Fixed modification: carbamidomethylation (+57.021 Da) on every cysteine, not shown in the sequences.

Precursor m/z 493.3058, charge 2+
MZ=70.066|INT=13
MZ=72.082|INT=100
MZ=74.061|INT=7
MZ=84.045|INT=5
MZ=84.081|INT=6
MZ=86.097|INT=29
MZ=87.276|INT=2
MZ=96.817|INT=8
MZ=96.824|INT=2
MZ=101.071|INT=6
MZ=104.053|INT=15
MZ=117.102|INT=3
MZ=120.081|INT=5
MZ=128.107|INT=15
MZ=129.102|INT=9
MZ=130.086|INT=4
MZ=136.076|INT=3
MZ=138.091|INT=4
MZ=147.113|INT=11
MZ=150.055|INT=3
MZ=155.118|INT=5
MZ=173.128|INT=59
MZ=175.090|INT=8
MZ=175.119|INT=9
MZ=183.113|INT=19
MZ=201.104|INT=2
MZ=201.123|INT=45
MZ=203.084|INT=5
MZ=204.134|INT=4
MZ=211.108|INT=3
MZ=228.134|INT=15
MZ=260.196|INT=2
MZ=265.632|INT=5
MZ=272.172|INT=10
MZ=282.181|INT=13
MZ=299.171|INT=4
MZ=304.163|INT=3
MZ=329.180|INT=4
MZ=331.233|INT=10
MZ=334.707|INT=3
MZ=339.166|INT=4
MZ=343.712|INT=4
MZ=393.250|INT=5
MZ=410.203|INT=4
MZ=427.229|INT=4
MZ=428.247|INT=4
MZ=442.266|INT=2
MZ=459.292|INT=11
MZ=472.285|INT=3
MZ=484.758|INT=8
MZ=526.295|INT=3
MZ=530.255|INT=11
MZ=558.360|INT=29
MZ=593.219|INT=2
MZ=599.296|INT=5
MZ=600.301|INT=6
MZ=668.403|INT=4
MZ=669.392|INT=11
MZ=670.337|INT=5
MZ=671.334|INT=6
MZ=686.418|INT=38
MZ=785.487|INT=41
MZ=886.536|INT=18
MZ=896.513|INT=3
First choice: VTVQVQALK (99%)
Modified residues: none
Formula: C44H80N12O13
Monoisotopic mass: 984.5968 Da
Precursor mass error: +0.3 ppm
Matched intensity: 73%
Bond coverage: 8 of 8
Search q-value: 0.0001
Precursor neutral mass: 984.597 Da
Stretches of unproven order: none
Explained peaks:
MZ=70.066|INT=13 ?
MZ=72.082|INT=100 immonium V
MZ=74.061|INT=7 immonium T
MZ=84.045|INT=5 immonium Q-NH3
MZ=84.081|INT=6 immonium K-NH3
MZ=86.097|INT=29 immonium L/I
MZ=87.276|INT=2 ?
MZ=96.817|INT=8 ?
MZ=96.824|INT=2 ?
MZ=101.071|INT=6 immonium Q
MZ=104.053|INT=15 ?
MZ=117.102|INT=3 ?
MZ=120.081|INT=5 ?
MZ=128.107|INT=15 ?
MZ=129.102|INT=9 y1-H2O
MZ=130.086|INT=4 y1-NH3
MZ=136.076|INT=3 ?
MZ=138.091|INT=4 ?
MZ=147.113|INT=11 y1
MZ=150.055|INT=3 ?
MZ=155.118|INT=5 ?
MZ=173.128|INT=59 a2
MZ=175.090|INT=8 ?
MZ=175.119|INT=9 ?
MZ=183.113|INT=19 b2-H2O
MZ=201.104|INT=2 ?
MZ=201.123|INT=45 b2
MZ=203.084|INT=5 ?
MZ=204.134|INT=4 ?
MZ=211.108|INT=3 ?
MZ=228.134|INT=15 internal-VQ
MZ=260.196|INT=2 y2
MZ=265.632|INT=5 ?
MZ=272.172|INT=10 ?
MZ=282.181|INT=13 b3-H2O
MZ=299.171|INT=4 internal-VQA
MZ=304.163|INT=3 ?
MZ=329.180|INT=4 internal-TVQ
MZ=331.233|INT=10 y3
MZ=334.707|INT=3 ?
MZ=339.166|INT=4 ?
MZ=343.712|INT=4 y6 2+
MZ=393.250|INT=5 y7 2+
MZ=410.203|INT=4 ?
MZ=427.229|INT=4 internal-QVQA
MZ=428.247|INT=4 b4
MZ=442.266|INT=2 y4-NH3
MZ=459.292|INT=11 y4
MZ=472.285|INT=3 ?
MZ=484.758|INT=8 ?
MZ=526.295|INT=3 ?
MZ=530.255|INT=11 ?
MZ=558.360|INT=29 y5
MZ=593.219|INT=2 ?
MZ=599.296|INT=5 ?
MZ=600.301|INT=6 ?
MZ=668.403|INT=4 ?
MZ=669.392|INT=11 y6-NH3
MZ=670.337|INT=5 ?
MZ=671.334|INT=6 ?
MZ=686.418|INT=38 y6
MZ=785.487|INT=41 y7
MZ=886.536|INT=18 y8
MZ=896.513|INT=3 ?

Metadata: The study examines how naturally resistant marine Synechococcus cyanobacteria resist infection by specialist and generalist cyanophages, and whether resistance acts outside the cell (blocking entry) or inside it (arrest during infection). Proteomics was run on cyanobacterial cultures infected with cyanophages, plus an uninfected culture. Recorded for this sample: organism: Synechococcus; treatment: uninfected. Proteolysis was carried out with trypsin. Spectra were recorded on Q Exactive using HCD fragmentation.